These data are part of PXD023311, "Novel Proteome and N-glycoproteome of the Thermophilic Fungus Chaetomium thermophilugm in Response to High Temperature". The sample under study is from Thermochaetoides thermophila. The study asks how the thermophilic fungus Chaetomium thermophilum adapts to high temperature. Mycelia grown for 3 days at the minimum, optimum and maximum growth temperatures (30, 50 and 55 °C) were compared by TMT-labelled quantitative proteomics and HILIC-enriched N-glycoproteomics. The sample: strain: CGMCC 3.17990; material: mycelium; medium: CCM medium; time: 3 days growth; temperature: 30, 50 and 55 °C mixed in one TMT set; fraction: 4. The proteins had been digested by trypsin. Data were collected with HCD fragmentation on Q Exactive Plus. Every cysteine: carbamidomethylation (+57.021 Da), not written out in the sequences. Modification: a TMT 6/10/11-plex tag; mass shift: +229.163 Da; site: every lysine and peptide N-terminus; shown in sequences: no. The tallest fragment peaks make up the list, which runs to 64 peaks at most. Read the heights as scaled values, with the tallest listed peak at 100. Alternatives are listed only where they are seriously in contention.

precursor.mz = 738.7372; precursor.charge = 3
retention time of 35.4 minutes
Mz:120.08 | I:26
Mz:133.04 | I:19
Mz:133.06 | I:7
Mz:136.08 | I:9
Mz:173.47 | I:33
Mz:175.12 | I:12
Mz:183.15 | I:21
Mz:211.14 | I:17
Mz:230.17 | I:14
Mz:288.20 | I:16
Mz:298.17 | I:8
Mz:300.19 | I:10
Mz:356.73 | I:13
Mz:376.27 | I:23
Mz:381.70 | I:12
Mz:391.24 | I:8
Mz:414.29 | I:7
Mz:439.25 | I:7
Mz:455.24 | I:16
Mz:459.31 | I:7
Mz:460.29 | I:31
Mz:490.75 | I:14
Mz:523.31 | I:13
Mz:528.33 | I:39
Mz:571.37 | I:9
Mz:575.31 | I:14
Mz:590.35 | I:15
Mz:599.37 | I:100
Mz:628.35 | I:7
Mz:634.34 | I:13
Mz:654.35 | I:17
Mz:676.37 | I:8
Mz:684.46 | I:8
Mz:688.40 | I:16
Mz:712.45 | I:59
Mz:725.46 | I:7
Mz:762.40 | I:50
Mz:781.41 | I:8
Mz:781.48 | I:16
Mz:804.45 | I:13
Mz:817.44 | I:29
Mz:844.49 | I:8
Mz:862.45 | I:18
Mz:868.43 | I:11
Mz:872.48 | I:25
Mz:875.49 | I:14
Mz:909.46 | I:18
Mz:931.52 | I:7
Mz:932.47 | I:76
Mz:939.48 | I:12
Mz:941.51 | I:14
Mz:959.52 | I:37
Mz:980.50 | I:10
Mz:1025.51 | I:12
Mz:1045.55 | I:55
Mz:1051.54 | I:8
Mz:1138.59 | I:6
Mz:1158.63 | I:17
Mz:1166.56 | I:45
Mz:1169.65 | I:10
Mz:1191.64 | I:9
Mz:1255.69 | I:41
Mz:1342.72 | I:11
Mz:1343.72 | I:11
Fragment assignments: 175.12: y1 | 288.20: y2 | 460.29: y4 | 575.31: y5 | 688.40: y6 | 817.44: y7 | 932.47: y8 | 1045.55: y9 | 1158.63: y10 | 1255.69: y11 | 628.35: y11²⁺ | 1342.72: y12 | 414.29: b2 | 528.33: b3 | 599.37: b4 | 712.45: b5 | 872.48: b6 | 959.52: b7 | 1169.65: b9 | 941.51: b7-H2O | 571.37: a4 | 684.46: a5 | 844.49: a6 | 931.52: a7 | 183.15: internal PL-CO | 211.14: internal PL | 298.17: internal SPL | 439.25: internal PLID | 133.04: imm. C(cam) | 230.17: whole tag | 1343.72: y12 iso1
Peptide: ALNALCSPLIDELN[Deamidated]TALR
Confidence: very strong
Modifications: deamidation on N14
Molecular formula: C93[13C]4H165N24[15N]O31S
Theoretical neutral mass: 2213.1929 Da
Precursor error: -1.4 ppm
Explained intensity: 60%
Cleavages seen: 15 of 17
From protein: Probable enoyl-CoA hydratase, mitochondrial (CTHT_0070770, G0SFG9)
Species: Chaetomium thermophilum